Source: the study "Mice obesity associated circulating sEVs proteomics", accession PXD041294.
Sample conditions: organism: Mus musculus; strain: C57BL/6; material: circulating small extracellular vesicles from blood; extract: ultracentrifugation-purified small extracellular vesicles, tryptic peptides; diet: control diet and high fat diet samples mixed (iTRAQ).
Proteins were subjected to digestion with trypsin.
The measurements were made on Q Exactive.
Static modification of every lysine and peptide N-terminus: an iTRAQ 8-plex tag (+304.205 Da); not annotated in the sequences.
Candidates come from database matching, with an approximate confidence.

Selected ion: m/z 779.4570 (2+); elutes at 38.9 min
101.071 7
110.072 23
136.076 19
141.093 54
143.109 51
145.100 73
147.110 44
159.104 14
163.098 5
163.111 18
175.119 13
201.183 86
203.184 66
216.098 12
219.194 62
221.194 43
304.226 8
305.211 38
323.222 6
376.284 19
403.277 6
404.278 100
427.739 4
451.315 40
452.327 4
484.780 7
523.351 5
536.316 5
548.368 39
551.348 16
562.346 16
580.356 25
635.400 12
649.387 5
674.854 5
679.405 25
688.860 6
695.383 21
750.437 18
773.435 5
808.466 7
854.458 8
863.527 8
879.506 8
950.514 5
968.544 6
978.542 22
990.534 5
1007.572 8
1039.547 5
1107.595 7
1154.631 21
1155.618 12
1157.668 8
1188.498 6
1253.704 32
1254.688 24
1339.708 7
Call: VFQALDEK
Estimated confidence: 99%
Annotated peaks:
451.32: y1
580.36: y2
695.38: y3
808.47: y4
879.51: y5
1007.57: y6
1154.63: y7
404.28: b1
551.35: b2
679.41: b3
750.44: b4
863.53: b5
978.54: b6
1107.60: b7
562.35: y2-18
990.53: y6-17
376.28: a1
523.35: a2
101.07: immonium Q
305.21: intact tag